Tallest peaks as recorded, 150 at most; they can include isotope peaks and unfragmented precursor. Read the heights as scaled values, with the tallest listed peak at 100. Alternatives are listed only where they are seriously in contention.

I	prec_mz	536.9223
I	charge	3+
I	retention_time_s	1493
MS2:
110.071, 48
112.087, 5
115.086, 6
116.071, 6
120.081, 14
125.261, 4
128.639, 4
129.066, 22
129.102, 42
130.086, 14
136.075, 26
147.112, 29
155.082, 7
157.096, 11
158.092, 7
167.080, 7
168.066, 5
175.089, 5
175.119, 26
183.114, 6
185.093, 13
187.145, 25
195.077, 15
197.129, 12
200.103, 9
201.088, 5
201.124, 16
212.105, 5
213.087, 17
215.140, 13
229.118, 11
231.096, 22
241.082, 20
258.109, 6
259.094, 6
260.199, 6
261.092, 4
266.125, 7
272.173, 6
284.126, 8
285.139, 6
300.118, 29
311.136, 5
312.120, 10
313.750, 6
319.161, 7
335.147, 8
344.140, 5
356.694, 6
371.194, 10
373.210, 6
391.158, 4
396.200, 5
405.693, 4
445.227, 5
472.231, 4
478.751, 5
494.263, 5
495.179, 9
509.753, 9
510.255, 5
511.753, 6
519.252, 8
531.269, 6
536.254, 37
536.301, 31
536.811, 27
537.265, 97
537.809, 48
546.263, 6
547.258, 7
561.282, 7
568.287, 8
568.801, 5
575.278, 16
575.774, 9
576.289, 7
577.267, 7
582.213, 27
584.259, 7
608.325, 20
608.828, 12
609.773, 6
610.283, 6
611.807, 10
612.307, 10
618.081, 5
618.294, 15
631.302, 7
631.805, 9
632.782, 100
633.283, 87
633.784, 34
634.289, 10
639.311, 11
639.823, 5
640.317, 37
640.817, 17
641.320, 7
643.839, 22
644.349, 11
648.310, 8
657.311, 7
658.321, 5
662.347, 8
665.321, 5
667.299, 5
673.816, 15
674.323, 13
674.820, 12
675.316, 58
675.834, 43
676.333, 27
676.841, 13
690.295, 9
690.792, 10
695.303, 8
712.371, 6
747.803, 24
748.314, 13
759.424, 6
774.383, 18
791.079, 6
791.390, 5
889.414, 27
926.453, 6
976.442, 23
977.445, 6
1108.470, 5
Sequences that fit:
- EEAGSLRNEESM[+15.9949]LK - 99%
Modifications: oxidation on M12 | Molecular formula: C64H109N19O27S | Precursor mass error: -0.6 ppm | Backbone bonds with an ion: 8 of 13 | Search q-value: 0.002 | Organism: Mus musculus | Order not shown by the fragments: R7-E10, S11-M12
Explained peaks: 112.087 immonium R-NH3, 129.102 y1-H2O, 130.086 y1-NH3, 147.112 y1, 231.096 a2, 241.082 b2-H2O, 259.094 b2, 260.199 y2, 312.120 b3-H2O, 494.263 y4, 511.753 y8++, 568.287 y9++, 611.807 y10++, 612.307 y10++ iso1, 631.302 y11-H2O++, 631.805 y11-NH3++, 640.317 y11++, 640.817 y11++ iso1, 641.320 y11++ iso2, 643.839 y12-CH4SO++, 675.834 y12++, 676.333 y12++ iso1, 676.841 y12++ iso2

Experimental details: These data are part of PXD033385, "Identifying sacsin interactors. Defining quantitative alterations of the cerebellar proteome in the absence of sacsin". The study covers Homo sapiens and Mus musculus. The study asks what sacsin, the protein lost in the neurodegenerative ataxia ARSACS, does in neurons. Endogenous sacsin was immunoprecipitated from SH-SY5Y cells differentiated into neurons, with SACS knockout cells as the negative control, to find its interactors. Label-free proteomics compared cerebella of 5-month-old Sacs knockout and wild-type mice (3 each, each injected twice). Recorded for this sample: strain: C57BL/6; material: cerebellum; genotype: wild type; extract: whole tissue lysate (8 M urea); method: Orbitrap Exploris 480. Digestion: trypsin. Spectra were acquired by HCD fragmentation.